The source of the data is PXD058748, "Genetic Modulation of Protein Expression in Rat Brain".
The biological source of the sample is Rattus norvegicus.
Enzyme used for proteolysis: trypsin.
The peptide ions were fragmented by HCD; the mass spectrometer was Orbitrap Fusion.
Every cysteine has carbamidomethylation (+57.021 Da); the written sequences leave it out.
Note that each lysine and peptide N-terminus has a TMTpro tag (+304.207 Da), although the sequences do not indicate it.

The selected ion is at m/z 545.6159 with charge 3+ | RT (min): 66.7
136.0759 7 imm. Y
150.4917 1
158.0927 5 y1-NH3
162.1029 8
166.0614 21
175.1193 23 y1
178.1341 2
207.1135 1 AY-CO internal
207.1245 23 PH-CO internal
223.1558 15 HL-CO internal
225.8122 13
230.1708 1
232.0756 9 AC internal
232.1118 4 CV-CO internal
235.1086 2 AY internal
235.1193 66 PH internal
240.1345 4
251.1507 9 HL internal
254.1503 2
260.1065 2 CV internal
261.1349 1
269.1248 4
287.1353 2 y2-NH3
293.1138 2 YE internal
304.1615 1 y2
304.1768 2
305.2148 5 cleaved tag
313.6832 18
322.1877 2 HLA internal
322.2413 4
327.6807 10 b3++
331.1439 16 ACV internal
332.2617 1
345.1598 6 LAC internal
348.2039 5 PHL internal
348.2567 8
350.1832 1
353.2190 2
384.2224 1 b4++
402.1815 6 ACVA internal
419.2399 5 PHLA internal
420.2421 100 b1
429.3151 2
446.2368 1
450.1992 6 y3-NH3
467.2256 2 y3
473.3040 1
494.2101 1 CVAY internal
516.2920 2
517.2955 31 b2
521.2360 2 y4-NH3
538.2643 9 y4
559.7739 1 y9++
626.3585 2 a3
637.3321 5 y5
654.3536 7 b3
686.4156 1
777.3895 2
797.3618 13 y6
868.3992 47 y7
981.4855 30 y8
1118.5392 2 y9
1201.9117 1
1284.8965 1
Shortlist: {"DPHLACVAYER": 0.99}
Modified residues: only the fixed ones; Calculated mass: 1633.8207 Da; Matched intensity: 82%; Cleavages seen: 10 of 10; Order taken from the database: none